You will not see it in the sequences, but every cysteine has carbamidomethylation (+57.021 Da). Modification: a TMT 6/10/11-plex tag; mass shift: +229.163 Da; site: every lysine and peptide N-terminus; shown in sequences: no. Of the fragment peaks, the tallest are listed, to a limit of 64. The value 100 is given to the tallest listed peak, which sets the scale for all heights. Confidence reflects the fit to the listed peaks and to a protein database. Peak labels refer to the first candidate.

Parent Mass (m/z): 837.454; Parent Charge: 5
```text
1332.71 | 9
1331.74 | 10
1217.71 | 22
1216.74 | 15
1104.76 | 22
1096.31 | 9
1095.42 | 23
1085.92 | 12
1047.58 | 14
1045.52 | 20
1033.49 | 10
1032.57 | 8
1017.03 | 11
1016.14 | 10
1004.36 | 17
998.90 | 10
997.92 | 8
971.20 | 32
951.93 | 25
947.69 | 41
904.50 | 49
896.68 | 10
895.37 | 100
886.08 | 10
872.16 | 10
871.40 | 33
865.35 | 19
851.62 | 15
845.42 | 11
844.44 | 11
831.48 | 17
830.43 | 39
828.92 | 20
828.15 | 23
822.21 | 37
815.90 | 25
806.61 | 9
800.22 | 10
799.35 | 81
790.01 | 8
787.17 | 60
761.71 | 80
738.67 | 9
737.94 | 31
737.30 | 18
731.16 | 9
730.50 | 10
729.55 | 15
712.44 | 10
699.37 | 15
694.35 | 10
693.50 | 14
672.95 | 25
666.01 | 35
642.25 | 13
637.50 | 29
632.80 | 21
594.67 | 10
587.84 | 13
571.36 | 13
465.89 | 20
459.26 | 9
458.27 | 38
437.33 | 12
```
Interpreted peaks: y5^2 = 437.33, y6^2 = 465.89, y7 = 1045.52, y8^2 = 587.84, y9^2 = 637.50, y10^2 = 672.95, y12^2 = 787.17, y13^2 = 851.62, y16^2 = 1016.14, y18^2 = 1095.42, b8^2 = 729.55, b10^2 = 806.61, b17^3 = 761.71, b18^3 = 799.35, b20^3 = 871.40, b21^3 = 904.50, b23^3 = 971.20
Top hit: NLHLDDKYPGVANVTGEISEVEAVEDGPRPFK - 0.99
Modifications: only the fixed ones
Elemental formula: C178[13C]12H299N44[15N]3O58
Theoretical neutral mass: 4182.2206 Da
Matched intensity: 38%
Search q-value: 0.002
Protein: 60S ribosomal protein L5 (PAPYR_5505, A0ABQ8UHN3)
Neutral mass: 4182.234 Da

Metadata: The sample derives from Paratrimastix pyriformis. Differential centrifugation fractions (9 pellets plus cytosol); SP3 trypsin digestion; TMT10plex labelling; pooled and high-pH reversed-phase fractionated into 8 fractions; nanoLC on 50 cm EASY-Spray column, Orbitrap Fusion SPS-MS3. Recorded for this sample: material: cells; tmt channels: differential centrifugation subcellular fractions (LOPIT). Proteolytic enzyme: trypsin. The instrument was Orbitrap Fusion, and the fragmentation method was CID. Low-resolution MS/MS; allow 0.5 m/z on fragment masses.